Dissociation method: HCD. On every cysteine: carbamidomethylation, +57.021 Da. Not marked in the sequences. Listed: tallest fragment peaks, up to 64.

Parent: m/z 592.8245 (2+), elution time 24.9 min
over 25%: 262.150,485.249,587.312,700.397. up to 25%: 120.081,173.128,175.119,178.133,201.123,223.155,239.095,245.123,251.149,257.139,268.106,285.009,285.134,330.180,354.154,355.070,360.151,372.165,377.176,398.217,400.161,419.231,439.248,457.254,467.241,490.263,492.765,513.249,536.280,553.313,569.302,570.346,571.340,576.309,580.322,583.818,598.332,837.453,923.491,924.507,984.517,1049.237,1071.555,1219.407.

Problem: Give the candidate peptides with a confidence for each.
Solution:
1) ISFHLPIN(+0.98)SR | 99%

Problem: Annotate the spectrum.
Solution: 120.081 [imm(F)], 173.128 [a2], 175.119 [y1], 201.123 [b2], 223.155 [internal HL-CO], 245.123 [y2-NH3], 251.149 [internal HL], 257.139 [internal FH-CO], 262.150 [y2], 285.134 [internal FH], 330.180 [b3-H2O], 354.154 [internal SFH-H2O], 360.151 [y3-NH3], 372.165 [internal SFH], 377.176 [y3], 398.217 [internal FHL], 419.231 [y7^2], 457.254 [a4], 467.241 [b4-H2O], 485.249 [b4], 490.263 [y4], 492.765 [y8^2], 536.280 [y9^2], 569.302 [y5-H2O], 580.322 [b5-H2O], 583.818 [precursor-H2O^2], 587.312 [y5], 598.332 [b5], 700.397 [y6], 837.453 [y7], 923.491 [b8], 984.517 [y8], 1071.555 [y9]

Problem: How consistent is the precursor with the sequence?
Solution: Computed m/z 592.8248, giving -0.4 ppm error.

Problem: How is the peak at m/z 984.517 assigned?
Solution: m/z 984.517 is labelled y8, which refers to the last 8 residues (FHLPINSR), charge 1+.